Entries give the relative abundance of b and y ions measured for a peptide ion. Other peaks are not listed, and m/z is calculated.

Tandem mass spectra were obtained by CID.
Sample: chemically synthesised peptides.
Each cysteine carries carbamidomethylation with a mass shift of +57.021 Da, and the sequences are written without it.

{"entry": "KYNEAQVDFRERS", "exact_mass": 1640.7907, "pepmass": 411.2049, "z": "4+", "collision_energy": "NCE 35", "mzs": [131.579,136.074,146.586,183.103,196.100,203.608,232.126,262.151,268.129,270.468,274.151,292.166,303.648,346.177,347.685,367.677,369.856,391.194,405.199,406.208,417.211,450.885,454.733,460.890,474.725,505.239,512.923,518.762,535.251,547.295,548.259,554.281,606.288,626.309,675.823,694.363,734.347,757.355,809.390,833.415,908.458], "intensities": [1,1,1,1,1,1,1,1,3,1,1,1,20,4,13,7,4,1,1,1,1,1,36,1,3,1,1,100,24,1,1,6,4,1,1,1,1,1,1,1,1], "ion": ["y2++","immonium Y","b2++","y4+++","y3++","b3++","y5+++","y2","b4++","y6+++","y4++","b2","b5++","y8+++","y5++","b6++","y9+++","y3","y6++","b3","b7++","y11+++","y7++","b11+++","b8++","y12+++","b12+++","y8++","b4","y4","b9++","y9++","b5","b10++","y11++","y5","b6","y12++","y6","b7","y7"]}

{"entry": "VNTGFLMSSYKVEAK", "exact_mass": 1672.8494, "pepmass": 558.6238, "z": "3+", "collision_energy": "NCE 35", "mzs": [174.100,214.119,218.150,287.682,315.166,347.193,369.213,372.188,446.261,456.245,521.766,574.356,578.308,632.340,664.339,737.419,763.381,787.898,824.451,850.413,911.483,937.445,1042.524,1228.603], "intensities": [1,46,33,3,19,2,17,3,7,15,18,4,47,13,3,3,9,100,1,1,5,2,1,1], "ion": ["y3++","b2","y2","y5++","b3","y3","y6++","b4","y4","y8++","y9++","y5","y10++","b6","b12++","y6","b7","y14++","y7","b8","y8","b9","y9","b11"]}

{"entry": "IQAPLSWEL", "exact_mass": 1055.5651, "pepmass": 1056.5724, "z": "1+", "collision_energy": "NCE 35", "mzs": [313.187,410.240,447.224,523.324,534.256,610.356,647.340,744.393,796.435,815.430,925.478,943.488], "intensities": [1,2,1,7,2,11,1,100,48,73,52,4], "ion": ["b3","b4","y3","b5","y4","b6","y5","y6","b7","y7","b8","y8"]}